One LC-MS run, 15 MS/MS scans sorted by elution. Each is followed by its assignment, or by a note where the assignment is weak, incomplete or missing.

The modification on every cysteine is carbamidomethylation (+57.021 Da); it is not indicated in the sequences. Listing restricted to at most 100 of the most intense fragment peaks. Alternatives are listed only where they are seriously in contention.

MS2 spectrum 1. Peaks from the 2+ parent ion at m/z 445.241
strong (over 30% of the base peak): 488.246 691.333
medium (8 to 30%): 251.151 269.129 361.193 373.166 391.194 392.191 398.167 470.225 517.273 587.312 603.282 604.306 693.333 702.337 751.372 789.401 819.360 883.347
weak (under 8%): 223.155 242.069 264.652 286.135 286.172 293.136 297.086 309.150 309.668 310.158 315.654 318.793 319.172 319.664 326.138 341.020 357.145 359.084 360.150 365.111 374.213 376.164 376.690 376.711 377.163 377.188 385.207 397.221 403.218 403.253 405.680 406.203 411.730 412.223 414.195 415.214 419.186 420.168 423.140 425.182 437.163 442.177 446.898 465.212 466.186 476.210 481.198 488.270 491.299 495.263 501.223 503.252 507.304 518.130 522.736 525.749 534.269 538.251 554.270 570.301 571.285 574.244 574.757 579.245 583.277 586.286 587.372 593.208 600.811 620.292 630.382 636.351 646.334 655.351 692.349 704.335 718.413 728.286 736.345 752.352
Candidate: VVSSDGAVR - 0.90
Elemental formula: C36H64N12O14; Protein: Toxin protein module HipA (CCNA_00482, A0A0H3C5Z1); Residues: 231-239; Species: Caulobacter vibrioides; Precursor neutral mass: 888.467 Da
Explained peaks: b3 286.172, b5-H2O 470.225, y5 517.273, y6-H2O 586.286, y6 604.306, y7 691.333

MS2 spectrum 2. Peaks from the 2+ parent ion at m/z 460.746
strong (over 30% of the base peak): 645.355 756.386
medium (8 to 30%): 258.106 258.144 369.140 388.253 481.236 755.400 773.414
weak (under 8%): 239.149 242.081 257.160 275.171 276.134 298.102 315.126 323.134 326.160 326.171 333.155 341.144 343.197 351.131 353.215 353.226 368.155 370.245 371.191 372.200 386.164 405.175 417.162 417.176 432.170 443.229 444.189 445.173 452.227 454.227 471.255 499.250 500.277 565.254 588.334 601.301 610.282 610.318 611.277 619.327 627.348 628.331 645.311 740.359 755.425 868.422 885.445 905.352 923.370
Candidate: FQGEALQK - 0.99
Elemental formula: C41H65N11O13; Protein: Aldo/keto reductase family protein (CCNA_03097, A0A0H3CCD3); Residues: 237-244; Species: Caulobacter vibrioides; Precursor neutral mass: 919.477 Da
Explained peaks: y2-H2O 257.160, internal GEA 258.106, y2-NH3 258.144, y2 275.171, b2 276.134, internal QGE 315.126, b3 333.155, y3-H2O 370.245, internal GEAL 371.191, internal QGEA 386.164, y3 388.253, b4-H2O 444.189, b4-NH3 445.173, precursor-NH3 2+ 452.227, y5 588.334, y6-H2O 627.348, y6-NH3 628.331, y6 645.355, y7-H2O 755.400, y7-NH3 756.386, y7 773.414

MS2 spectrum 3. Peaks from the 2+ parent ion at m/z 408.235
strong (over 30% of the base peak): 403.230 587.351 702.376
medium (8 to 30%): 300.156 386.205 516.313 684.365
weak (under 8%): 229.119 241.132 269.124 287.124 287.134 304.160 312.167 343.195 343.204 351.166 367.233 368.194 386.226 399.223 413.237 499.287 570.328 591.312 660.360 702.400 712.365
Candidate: LDAIVER - 0.99
Elemental formula: C35H62N10O12; Protein: Malate dehydrogenase (mdh, B8GVT2); Residues: 208-214; Species: Caulobacter vibrioides; Precursor neutral mass: 814.455 Da
Explained peaks: b2 229.119, y2-NH3 287.134, b3 300.156, y2 304.160, y3-NH3 386.205, internal DAIV 399.223, y3 403.230, b4 413.237, y4-NH3 499.287, y4 516.313, y5-NH3 570.328, y5 587.351, y6-H2O 684.365, y6 702.376

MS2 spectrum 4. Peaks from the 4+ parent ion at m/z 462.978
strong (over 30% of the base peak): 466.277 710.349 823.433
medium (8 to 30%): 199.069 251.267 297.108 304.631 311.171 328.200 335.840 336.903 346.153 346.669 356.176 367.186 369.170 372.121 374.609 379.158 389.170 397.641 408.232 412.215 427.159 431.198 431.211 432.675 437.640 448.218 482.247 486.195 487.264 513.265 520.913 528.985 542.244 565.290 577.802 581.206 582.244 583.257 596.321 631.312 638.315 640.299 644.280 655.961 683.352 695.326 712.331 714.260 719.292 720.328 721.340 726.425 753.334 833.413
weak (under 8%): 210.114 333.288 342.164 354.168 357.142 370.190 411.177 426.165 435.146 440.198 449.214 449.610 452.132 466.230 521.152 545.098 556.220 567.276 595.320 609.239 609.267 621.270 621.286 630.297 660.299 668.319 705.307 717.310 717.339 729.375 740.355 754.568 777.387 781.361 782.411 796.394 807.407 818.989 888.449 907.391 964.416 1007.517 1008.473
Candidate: GELHCVGATTLDEYRK - 0.90
Elemental formula: C78H125N23O27S; Protein: Chaperone protein ClpB (clpB, Q9A9T4); Residues: 306-321; Species: Caulobacter vibrioides; Precursor neutral mass: 1847.883 Da
Explained peaks: y5-H2O 2+ 346.669, internal LHC 411.177, y6 2+ 412.215, internal TTLD 431.211, internal EYR 449.214, y3 466.277, y8 2+ 513.265, y4 595.320, y5 710.349, b7 753.334, y6 823.433, y8-H2O 1007.517

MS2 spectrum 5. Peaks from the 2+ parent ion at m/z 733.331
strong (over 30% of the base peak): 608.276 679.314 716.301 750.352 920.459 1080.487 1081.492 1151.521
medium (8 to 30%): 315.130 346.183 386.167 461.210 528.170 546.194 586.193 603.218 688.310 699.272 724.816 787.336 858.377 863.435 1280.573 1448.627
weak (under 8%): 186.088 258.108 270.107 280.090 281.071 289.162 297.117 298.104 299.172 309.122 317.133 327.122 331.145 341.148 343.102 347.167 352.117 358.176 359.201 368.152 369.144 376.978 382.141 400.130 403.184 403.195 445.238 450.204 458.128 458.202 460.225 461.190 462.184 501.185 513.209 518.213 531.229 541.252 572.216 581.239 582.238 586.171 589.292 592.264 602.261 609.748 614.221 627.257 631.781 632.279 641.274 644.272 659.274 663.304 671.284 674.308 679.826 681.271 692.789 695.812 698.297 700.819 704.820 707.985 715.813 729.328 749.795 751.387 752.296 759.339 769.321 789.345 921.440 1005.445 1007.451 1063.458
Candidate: GQEACGIAAFDGNR - 0.99
Elemental formula: C59H92N20O22S; Protein: Amidophosphoribosyltransferase (purF, A0A0H3C8U0); Residues: 54-67; Species: Caulobacter vibrioides; Precursor neutral mass: 1464.647 Da
Explained peaks: b2 186.088, internal QE 258.108, y2 289.162, b3-H2O 297.117, b3-NH3 298.104, b3 315.130, internal CGI 331.145, y3 346.183, b4-NH3 369.144, b4 386.167, y4 461.210, b5 546.194, b6-NH3 586.193, b6 603.218, y5 608.276, y12-H2O 2+ 631.781, y12-NH3 2+ 632.279, y6 679.314, a7 688.310, y13-H2O 2+ 695.812, b7-H2O 698.297, b7-NH3 699.272, y13 2+ 704.820, b7 716.301, precursor-NH3 2+ 724.816, y7 750.352, b8-H2O 769.321, b8 787.336, b9 858.377, y8 863.435, y9 920.459, b10 1005.445, y10-NH3 1063.458, y10 1080.487, y10 M+1 1081.492, y11 1151.521, y12 1280.573

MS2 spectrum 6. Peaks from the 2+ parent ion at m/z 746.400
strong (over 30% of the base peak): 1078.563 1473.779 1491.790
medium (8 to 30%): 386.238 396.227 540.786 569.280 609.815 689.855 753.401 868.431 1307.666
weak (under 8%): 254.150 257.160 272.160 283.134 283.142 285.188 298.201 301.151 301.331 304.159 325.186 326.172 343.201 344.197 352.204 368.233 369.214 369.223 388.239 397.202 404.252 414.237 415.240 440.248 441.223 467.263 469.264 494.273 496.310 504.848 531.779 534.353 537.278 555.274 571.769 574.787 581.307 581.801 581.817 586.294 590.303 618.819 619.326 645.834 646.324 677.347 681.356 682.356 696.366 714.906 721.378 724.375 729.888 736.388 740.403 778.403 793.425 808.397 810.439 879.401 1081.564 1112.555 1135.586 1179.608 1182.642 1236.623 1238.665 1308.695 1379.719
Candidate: IAAGTPIDAIQHER - 0.99
Elemental formula: C64H106N20O21; Protein: LexA repressor (lexA, Q9A724); Residues: 118-131; Species: Caulobacter vibrioides; Precursor neutral mass: 1490.785 Da
Explained peaks: internal AAGT 301.151, y2 304.159, internal PID 326.172, internal GTPI 369.214, a5 386.238, b5-H2O 396.227, b5 414.237, y3 441.223, y4 569.280, y10-H2O 2+ 581.307, y10-NH3 2+ 581.801, y10 2+ 590.303, y11-H2O 2+ 609.815, y11 2+ 618.819, y11 2+ M+1 619.326, y12-NH3 2+ 645.834, y13-NH3 2+ 681.356, y5 682.356, y13 2+ 689.855, b8-H2O 721.378, y6-NH3 736.388, y6 753.401, b9 810.439, y7 868.431, y9 1078.563, y10 1179.608, y11 1236.623, y12 1307.666, precursor 1491.790

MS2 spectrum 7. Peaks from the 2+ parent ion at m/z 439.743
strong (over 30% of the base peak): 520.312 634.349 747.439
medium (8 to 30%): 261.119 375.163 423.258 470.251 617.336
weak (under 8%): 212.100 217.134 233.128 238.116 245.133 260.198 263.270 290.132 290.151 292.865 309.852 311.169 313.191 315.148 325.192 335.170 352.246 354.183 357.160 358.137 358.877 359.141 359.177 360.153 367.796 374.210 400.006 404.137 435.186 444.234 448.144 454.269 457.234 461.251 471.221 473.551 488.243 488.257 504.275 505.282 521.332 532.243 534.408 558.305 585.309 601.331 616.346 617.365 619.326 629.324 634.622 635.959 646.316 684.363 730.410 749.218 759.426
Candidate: MLNPYLK - 0.99
Elemental formula: C41H67N9O10S; Protein: FAD-linked oxidoreductase (CCNA_01277, A0A0H3C651); Residues: 456-462; Species: Caulobacter vibrioides; Precursor neutral mass: 877.471 Da
Explained peaks: a2 217.134, b2 245.133, y2 260.198, b3 359.177, internal PYL 374.210, internal NPY 375.163, y3 423.258, y4 520.312, y5-NH3 617.336, y5 634.349, y6-NH3 730.410, y6 747.439

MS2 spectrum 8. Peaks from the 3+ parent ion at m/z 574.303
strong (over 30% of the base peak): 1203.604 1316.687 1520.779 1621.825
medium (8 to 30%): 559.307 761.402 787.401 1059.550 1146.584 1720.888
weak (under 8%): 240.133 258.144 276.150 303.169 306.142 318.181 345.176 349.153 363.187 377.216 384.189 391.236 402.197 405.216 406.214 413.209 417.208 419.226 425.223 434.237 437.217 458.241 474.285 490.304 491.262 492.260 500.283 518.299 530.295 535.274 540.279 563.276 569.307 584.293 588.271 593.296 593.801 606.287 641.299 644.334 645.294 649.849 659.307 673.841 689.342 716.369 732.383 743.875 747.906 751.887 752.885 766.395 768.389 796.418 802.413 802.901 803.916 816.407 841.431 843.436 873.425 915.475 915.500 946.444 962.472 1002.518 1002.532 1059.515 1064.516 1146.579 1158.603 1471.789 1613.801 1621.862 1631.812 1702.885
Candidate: VTGFLGSGSKPMPVSEK - 0.99
Elemental formula: C76H125N19O24S; Protein: Transcription termination/antitermination protein NusG (nusG, A0A0H3CCY8); Residues: 93-109; Species: Caulobacter vibrioides; Precursor neutral mass: 1719.887 Da
Explained peaks: b3-H2O 240.133, b3 258.144, internal TGF 306.142, internal GFL 318.181, y3-H2O 345.176, y3 363.187, a4 377.216, b4 405.216, internal TGFL 419.226, internal PMPV 425.223, a5 490.304, b5-H2O 500.283, b5 518.299, y5 559.307, y12-H2O 2+ 593.296, internal PMPVSE 641.299, b7-H2O 644.334, y13-H2O 2+ 649.849, y14 2+ 732.383, y15-H2O 2+ 751.887, y7 787.401, y16-H2O 2+ 802.413, y16-NH3 2+ 802.901, y8 915.500, y9 1002.532, y10 1059.550, y11 1146.584, y12 1203.604, y13 1316.687, y15 1520.779, y16 1621.825, precursor 1720.888

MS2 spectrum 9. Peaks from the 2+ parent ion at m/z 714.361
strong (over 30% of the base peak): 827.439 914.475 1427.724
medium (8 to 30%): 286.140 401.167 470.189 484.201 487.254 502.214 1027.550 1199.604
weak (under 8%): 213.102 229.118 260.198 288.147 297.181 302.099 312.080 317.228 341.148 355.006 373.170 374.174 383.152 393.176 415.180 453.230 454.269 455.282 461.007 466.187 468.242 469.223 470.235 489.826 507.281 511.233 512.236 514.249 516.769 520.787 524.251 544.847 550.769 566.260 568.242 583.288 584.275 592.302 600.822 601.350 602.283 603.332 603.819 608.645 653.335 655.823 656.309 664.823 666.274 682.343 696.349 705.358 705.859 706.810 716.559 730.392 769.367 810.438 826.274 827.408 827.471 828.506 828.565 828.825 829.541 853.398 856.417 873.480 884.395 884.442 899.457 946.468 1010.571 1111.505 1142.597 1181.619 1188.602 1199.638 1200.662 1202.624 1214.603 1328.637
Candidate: VEGDLSPEFHGLK - 0.99
Elemental formula: C64H98N16O21; Protein: Methyl-accepting chemotaxis protein (CCNA_02402, A0A0H3CAJ9); Residues: 206-218; Species: Caulobacter vibrioides; Precursor neutral mass: 1426.707 Da
Explained peaks: b2 229.118, y2 260.198, b3 286.140, internal EGD 302.099, a4 373.170, internal PEF 374.174, b4-H2O 383.152, b4 401.167, internal EGDL 415.180, y4 454.269, internal PEFH 511.233, b5 514.249, y5 601.350, y12-H2O 2+ 655.823, y12-NH3 2+ 656.309, y12 2+ 664.823, precursor-H2O 2+ 705.358, precursor-NH3 2+ 705.859, y6 730.392, y7 827.439, y8 914.475, y9 1027.550, b10 1111.505, y10 1142.597, y11 1199.604, y12 1328.637, precursor 1427.724

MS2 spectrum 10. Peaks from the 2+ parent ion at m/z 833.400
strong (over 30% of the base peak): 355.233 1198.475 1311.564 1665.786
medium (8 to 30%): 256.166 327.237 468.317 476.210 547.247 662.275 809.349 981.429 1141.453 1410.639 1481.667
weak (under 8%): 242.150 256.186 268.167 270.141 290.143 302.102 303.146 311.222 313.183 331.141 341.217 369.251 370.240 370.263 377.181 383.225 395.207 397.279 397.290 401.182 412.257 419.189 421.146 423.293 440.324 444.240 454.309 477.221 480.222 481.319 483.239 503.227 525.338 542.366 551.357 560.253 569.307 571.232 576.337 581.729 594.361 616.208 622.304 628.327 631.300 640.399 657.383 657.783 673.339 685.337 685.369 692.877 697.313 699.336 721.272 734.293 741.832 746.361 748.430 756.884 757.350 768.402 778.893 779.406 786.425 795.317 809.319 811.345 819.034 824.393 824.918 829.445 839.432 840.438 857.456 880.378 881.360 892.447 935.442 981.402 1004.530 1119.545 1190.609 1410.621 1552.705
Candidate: IAAVIGCTAFDAGEDR - 0.99
Elemental formula: C70H112N20O25S; Protein: Cyclic di-GMP effector protein PopA (popA, A0A0H3C8I4); Residues: 389-404; Species: Caulobacter vibrioides; Precursor neutral mass: 1664.785 Da
Explained peaks: internal AAV 242.150, b3 256.166, y2 290.143, a4 327.237, internal IGC 331.141, internal AVIG 341.217, b4 355.233, y3-H2O 401.182, y3 419.189, a5 440.324, b5 468.317, y4 476.210, b6 525.338, y5 547.247, y10 2+ 571.232, y6 662.275, b7 685.369, y13-NH3 2+ 697.313, b8-H2O 768.402, b8 786.425, y7 809.349, precursor-H2O 2+ 824.393, b9-H2O 839.432, b9 857.456, y8 880.378, y9 981.429, b10 1004.530, b11 1119.545, y10 1141.453, y11 1198.475, y12 1311.564, y13 1410.639, y14 1481.667, y15 1552.705, precursor 1665.786

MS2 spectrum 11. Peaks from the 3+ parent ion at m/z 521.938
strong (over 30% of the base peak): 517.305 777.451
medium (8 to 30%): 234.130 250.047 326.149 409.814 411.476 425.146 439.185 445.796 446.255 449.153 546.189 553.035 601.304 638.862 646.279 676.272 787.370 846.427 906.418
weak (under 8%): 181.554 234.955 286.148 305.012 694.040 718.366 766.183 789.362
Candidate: EREDSGLFLAEGLK - 0.90
Elemental formula: C68H110N18O24; Protein: 23S rRNA methyltransferase (CCNA_01245, A0A0H3C6W2); Residues: 25-38; Species: Caulobacter vibrioides; Precursor neutral mass: 1562.792 Da
Explained peaks: b2 286.148, y4 446.255, y5 517.305, y7 777.451, b7 787.370

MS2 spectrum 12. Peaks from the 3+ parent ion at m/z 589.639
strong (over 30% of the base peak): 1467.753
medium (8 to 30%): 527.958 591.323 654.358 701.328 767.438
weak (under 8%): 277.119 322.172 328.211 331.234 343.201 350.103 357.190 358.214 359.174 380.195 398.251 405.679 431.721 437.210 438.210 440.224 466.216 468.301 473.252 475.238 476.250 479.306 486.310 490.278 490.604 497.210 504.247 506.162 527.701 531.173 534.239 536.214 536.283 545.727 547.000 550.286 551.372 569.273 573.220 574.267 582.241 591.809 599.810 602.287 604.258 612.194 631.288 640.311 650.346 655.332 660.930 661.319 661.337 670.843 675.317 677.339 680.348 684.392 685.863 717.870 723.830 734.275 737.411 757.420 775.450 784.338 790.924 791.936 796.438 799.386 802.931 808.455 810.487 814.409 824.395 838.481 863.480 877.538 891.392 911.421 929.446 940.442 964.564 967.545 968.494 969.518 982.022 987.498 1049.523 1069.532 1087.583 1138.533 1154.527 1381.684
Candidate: GELPANAFEALDAHIAK - 0.99
Elemental formula: C79H123N21O25; Protein: Transketolase (CCNA_03735, A0A0H3CFS6); Residues: 324-340; Species: Caulobacter vibrioides; Precursor neutral mass: 1765.895 Da
Explained peaks: y3 331.234, y4 468.301, y12 2+ 650.346, y6 654.358, y13-NH3 2+ 677.339, y13 2+ 685.863, y7 767.438, y15 2+ 790.924, y8 838.481, b9-H2O 911.421, b9 929.446, y14 1467.753

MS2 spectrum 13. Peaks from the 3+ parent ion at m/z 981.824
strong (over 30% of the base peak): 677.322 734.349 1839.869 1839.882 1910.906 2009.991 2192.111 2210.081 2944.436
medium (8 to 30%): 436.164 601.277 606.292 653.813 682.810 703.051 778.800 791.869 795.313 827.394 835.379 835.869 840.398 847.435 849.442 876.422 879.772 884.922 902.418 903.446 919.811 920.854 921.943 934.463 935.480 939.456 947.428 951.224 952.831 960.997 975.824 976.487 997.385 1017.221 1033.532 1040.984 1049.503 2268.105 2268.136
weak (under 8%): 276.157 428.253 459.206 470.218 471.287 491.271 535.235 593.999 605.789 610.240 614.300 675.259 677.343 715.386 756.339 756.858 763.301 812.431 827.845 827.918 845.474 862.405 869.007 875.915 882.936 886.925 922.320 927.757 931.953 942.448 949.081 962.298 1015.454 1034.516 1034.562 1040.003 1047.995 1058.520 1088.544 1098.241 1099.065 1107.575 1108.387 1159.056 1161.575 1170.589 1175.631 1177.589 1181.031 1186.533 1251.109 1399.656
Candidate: FGCPIGLSDHTPGTAASVAAVSLGACAVEK - 0.90
Elemental formula: C126H203N35O42S2; Protein: NeuB-family N-acetylneuraminate synthase (CCNA_02961, A0A0H3CBW2); Residues: 215-244; Species: Caulobacter vibrioides; Precursor neutral mass: 2942.450 Da
Explained peaks: y2 276.157, y4-H2O 428.253, y5 606.292, y6 677.322, y7 734.349, b15 2+ 756.339, b16 2+ 791.869, b17 2+ 835.379, y8 847.435, b18-H2O 2+ 875.915, b18-H2O 2+ M+1 876.422, b18 2+ 884.922, y9 934.463, b9 947.428, precursor-H2O 3+ 975.824, y10 1033.532, b22-H2O 2+ 1040.003, y22-NH3 2+ 1047.995, b19 1839.869, b20 1910.906, b21 2009.991, b23-H2O 2192.111, b23 2210.081

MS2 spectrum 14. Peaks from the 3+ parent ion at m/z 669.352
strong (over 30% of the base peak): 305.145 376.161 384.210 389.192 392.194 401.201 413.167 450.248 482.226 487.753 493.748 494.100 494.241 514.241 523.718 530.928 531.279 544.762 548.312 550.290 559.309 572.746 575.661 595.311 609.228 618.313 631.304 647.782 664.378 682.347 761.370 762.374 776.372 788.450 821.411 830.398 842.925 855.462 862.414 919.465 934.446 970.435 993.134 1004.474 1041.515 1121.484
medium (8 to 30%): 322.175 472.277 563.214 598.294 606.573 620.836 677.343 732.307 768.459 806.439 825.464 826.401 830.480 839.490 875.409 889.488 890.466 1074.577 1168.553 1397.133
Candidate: LIPTLETAYAATSDSDPIK - 0.90
Elemental formula: C89H144N20O32; Protein: Chitooligosaccharide deacetylase (CCNA_01180, A0A0H3C7H9); Residues: 502-520; Species: Caulobacter vibrioides; Precursor neutral mass: 2005.034 Da
Explained peaks: y4 472.277, y10-H2O 2+ 493.748, y10-NH3 2+ 494.241, y5 559.309, y7 761.370, b7 768.459, b8 839.490, y8 862.414

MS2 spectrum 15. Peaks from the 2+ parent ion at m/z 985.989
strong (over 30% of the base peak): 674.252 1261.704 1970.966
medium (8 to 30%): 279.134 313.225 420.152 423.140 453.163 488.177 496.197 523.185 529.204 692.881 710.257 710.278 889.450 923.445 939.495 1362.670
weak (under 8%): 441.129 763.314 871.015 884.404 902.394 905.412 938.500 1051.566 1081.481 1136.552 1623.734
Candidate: YDGSTWPLLTYDDLALK - 0.60
Precursor neutral mass: 1969.963 Da
Explained peaks: y3-H2O 313.225, b6 710.278, b8-H2O 902.394, y8 938.500, y9 1051.566, y11 1261.704, precursor 1970.966

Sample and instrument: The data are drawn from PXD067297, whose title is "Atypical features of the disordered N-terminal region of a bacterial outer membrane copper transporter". The sample originates from Caulobacter vibrioides NA1000. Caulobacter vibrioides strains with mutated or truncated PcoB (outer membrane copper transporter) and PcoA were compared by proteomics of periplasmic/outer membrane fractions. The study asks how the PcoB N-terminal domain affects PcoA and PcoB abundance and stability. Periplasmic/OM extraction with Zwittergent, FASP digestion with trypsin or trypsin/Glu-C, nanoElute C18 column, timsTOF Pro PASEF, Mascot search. The sample: strain: NA1000; medium: PYE. The digestion used trypsin. Instrument used: timsTOF Pro.